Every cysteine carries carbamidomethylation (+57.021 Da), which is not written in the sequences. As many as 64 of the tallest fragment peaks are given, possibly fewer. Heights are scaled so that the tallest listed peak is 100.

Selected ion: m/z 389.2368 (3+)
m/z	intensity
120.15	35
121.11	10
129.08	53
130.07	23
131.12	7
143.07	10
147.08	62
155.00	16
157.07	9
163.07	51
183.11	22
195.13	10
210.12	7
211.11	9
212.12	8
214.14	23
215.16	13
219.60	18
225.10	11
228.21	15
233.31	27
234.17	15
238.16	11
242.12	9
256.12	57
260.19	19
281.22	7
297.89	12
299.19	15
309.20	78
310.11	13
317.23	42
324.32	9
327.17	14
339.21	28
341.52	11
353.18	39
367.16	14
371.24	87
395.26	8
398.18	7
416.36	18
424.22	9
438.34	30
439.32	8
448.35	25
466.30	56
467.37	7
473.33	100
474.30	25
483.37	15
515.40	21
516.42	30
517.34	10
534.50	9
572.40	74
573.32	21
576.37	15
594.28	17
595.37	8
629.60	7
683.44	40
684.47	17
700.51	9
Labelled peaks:
  147.08 y1
  260.19 y2
  317.23 y3
  473.33 y5
  572.40 y6
  700.51 y7
  155.00 b2
  256.12 b3
  353.18 b4
  466.30 b5
  594.28 b6
  297.89 b6++
  129.08 y1-H2O
  299.19 y3-H2O
  238.16 b3-H2O
  416.36 y4 or b9-H2O++
  467.37 b5 13C
  474.30 y5 13C
  573.32 y6 13C
  595.37 b6 13C
Top candidate: PGTPLQVGVGLK
Estimated probability: 0.99
Modified residues: none
Calculated mass: 1164.6867 Da
Cleavages seen: 9 of 11
Order not fixed by the main ion series: P1-G2, G8-V9

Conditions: Protease: trypsin. The instrument in this experiment was Orbitrap Fusion; ions were fragmented by HCD. Fragments were measured at unit resolution, so match them within 0.5 m/z.